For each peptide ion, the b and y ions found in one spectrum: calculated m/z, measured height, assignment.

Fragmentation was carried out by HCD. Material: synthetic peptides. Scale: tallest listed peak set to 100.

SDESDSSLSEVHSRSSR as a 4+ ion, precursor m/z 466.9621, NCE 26
203.066/20 <b2>
296.662/2 <y5++>
332.109/6 <b3>
348.844/7 <y9+++>
349.183/4 <y3>
365.191/5 <y6++>
386.539/4 <y10+++>
414.725/9 <y7++>
415.550/1 <y11+++>
419.141/2 <b4>
444.560/3 <y12+++>
479.247/16 <y8++>
482.903/1 <y13+++>
511.913/3 <y14+++>
522.763/100 <y9++>
534.168/3 <b5>
579.305/29 <y10++>
621.200/1 <b6>
622.821/19 <y11++>
666.337/19 <y12++>
708.232/4 <b7>
723.850/9 <y13++>
767.366/7 <y14++>

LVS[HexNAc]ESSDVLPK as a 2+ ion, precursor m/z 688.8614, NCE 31
147.113/5 <y1>
213.160/93 <b2>
244.166/100 <y2>
357.250/70 <y3>
456.318/65 <y4>
571.345/19 <y5>
658.377/26 <y6>
745.409/72 <y7>
874.452/40 <y8>
1164.563/11 <y9>

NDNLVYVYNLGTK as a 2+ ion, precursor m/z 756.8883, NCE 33
147.113/23 <y1>
230.077/92 <b2>
248.160/5 <y2>
305.182/19 <y3>
344.120/70 <b3>
418.266/20 <y4>
457.204/51 <b4>
532.309/20 <y5>
556.273/8 <b5>
695.372/42 <y6>
719.336/2 <b6>
794.441/26 <y7>
957.504/100 <y8>
1056.572/48 <y9>
1169.656/9 <y10>
1283.699/4 <y11>

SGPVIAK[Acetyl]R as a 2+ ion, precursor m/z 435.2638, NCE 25
145.061/3 <b2>
175.119/3 <y1>
242.114/9 <b3>
341.182/12 <b4>
345.224/4 <y2>
363.237/100 <y6++>
391.748/7 <y7++>
416.262/39 <y3>
454.266/5 <b5>
529.346/64 <y4>
628.414/18 <y5>
725.467/7 <y6>